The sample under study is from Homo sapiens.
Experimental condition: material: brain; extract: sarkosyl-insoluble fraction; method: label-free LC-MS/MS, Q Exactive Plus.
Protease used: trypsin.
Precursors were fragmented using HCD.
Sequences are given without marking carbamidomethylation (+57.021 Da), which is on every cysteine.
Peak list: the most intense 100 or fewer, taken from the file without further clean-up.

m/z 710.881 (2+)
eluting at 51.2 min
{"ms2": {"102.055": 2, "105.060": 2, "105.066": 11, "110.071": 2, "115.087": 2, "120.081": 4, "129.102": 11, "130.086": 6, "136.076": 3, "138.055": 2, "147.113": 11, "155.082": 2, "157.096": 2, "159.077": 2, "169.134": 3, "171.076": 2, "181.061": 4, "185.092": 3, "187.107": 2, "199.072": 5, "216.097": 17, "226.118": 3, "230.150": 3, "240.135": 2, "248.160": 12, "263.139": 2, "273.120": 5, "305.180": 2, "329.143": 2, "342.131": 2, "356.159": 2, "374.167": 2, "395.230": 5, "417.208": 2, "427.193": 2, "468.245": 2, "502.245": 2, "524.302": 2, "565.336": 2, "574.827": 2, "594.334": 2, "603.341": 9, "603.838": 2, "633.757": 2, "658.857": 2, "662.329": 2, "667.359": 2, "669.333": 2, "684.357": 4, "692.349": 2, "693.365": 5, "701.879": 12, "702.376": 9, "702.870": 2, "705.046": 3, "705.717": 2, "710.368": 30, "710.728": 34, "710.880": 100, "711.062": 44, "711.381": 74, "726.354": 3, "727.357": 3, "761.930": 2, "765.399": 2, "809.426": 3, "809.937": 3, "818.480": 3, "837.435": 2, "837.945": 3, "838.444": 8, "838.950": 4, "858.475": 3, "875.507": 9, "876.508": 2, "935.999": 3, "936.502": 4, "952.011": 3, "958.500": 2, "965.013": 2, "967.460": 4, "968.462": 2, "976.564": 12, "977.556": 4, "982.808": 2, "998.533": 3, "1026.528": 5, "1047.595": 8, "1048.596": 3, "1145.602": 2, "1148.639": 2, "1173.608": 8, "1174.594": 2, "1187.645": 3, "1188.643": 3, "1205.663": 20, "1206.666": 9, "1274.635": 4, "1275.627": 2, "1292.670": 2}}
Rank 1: SQGTATGPRGIFTK
Confidence: 99%
Elemental formula: C61H101N19O20
Explained intensity: 62%
Cleavages seen: 11 of 13
Organism: Homo sapiens
Specificity: one end was not made by the enzyme
Matched peaks:
ion	m/z
imm(F)	120.08
y1-H2O	129.10
y1-NH3	130.09
y1	147.11
internal GP	155.08
internal GT	159.08
b2-NH3	199.07
b2	216.10
y2-H2O	230.15
y2	248.16
b3	273.12
b4-H2O	356.16
b4	374.17
y3	395.23
b5-H2O	427.19
y10 2+	524.30
y5	565.34
y11 2+	574.83
y12-H2O 2+	594.33
y12 2+	603.34
y12 2+ isotope	603.84
y13-NH3 2+	658.86
y13 2+	667.36
precursor-H2O 2+	701.88
precursor-H2O 2+ isotope	702.38
precursor 2+	710.88
precursor 2+ isotope	711.38
y7	818.48
y8-NH3	858.48
y8	875.51
y8 isotope	876.51
y9	976.56
a11	998.53
b11	1026.53
y10	1047.60
y10 isotope	1048.60
a12	1145.60
y11	1148.64
b12	1173.61
y12-H2O	1187.65
y12-NH3	1188.64
y12	1205.66
y12 isotope	1206.67
b13	1274.64